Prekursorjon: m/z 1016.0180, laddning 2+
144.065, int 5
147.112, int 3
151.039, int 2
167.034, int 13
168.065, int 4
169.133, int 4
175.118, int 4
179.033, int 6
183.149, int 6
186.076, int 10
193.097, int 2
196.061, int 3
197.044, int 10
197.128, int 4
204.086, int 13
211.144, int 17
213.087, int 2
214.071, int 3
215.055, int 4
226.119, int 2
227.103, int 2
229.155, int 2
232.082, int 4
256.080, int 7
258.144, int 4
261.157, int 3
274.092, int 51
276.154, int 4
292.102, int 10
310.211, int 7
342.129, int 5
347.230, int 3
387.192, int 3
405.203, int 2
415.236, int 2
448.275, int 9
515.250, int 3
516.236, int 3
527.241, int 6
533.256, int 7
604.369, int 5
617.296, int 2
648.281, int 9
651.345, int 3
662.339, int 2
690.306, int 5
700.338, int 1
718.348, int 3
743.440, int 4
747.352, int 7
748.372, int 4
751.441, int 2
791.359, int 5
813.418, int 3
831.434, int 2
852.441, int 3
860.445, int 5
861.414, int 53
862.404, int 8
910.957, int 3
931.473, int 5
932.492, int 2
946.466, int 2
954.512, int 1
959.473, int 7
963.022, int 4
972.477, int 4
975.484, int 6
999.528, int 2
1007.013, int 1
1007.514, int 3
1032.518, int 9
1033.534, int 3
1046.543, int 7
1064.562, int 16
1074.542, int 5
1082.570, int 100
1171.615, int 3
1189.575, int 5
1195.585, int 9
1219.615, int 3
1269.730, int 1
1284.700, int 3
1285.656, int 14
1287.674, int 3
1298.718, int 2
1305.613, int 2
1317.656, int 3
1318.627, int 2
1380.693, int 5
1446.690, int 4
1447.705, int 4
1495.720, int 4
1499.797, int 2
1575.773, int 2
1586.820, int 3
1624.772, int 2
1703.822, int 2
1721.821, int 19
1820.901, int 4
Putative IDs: {"IPVPEDK(+57.02)YTALVDQEEK": "90%"}
Mods: carbamidomethylation on K7; Elemental formula: C90H143N21O32; Calculated monoisotopic mass: 2030.0208 Da; Matched intensity: 52%; Source protein: ATP synthase peripheral stalk subunit d, mitochondrial (Atp5pd, Q9DCX2); Position in protein: 79-95; Organism: Mus musculus; Measured neutral mass: 2030.021 Da
Assigned peaks: b9-H2O 1082.570, y14++ 861.414, y14 1721.821, b2 211.144, y9 1032.518, y10 1195.585, y5 648.281, y4 533.256, y16++ 959.473, y6 747.352, b3 310.211, a2 183.149, y11 1380.693, y7 860.445, y8 931.473, internal PEDK(+57.02)YT 791.359, internal PED 342.129, internal PEDK(+57.02)Y 690.306, y2-H2O 258.144, internal PV-CO 169.133, internal PV 197.128, y12 1495.720, y15 1820.901, y2 276.154, y12++ 748.372, y15++ 910.957, b6 651.345, y1 147.112, y3-H2O 387.192, p-NH3++ 1007.514, y4-NH3 516.236, y4-H2O 515.250, b10 1171.615, b11 1284.700, internal PE 227.103, y3 405.203, b8 999.528, y14-H2O 1703.822, y13 1624.772, p-H2O++ 1007.013

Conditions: Sample species: Mus musculus. Experimental condition: genotype: wild type. Digested with trypsin. MS instrument: Q Exactive Plus | fragmentation: HCD.